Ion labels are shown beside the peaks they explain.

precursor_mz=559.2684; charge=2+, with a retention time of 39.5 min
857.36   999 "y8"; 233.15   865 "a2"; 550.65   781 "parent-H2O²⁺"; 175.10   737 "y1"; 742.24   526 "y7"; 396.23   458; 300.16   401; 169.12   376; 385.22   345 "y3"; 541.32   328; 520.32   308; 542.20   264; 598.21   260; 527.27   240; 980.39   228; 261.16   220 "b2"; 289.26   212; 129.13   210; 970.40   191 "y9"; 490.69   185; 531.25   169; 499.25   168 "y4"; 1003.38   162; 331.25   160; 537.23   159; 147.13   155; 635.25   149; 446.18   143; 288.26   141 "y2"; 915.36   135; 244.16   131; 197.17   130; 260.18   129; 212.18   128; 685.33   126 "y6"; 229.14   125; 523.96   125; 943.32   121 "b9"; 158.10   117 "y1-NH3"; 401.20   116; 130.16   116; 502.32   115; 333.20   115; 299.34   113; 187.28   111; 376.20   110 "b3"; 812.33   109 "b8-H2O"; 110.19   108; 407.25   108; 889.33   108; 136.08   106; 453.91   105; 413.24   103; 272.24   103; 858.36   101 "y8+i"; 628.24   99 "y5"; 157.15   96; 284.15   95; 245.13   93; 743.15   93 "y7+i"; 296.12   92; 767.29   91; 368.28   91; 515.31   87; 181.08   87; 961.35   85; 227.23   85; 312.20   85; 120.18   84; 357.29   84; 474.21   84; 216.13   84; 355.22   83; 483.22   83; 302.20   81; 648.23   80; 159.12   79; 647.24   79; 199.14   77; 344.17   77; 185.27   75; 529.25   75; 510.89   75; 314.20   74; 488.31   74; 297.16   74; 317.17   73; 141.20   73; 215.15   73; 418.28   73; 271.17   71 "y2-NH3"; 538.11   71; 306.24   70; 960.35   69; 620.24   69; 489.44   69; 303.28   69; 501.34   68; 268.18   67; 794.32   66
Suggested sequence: M(ox)LDGGENPLR
Probability correct: 99%
Modified residues: oxidation on M1; Elemental formula: C45H76N14O17S; Calculated mass: 1116.5234 Da; Error: -1.0 ppm; Bonds covered: 9 of 9; Neutral mass: 1116.522 Da; Order not fixed by the main ion series: none

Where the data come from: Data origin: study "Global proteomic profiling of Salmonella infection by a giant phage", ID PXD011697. Species: Salmonella phage SPN3US. Sample details: material: cells; medium: M9CA medium with glucose. Proteins were digested with trypsin. Mass spectrometer used: Orbitrap Fusion Lumos. MS2 resolution: low (0.5 m/z tolerance).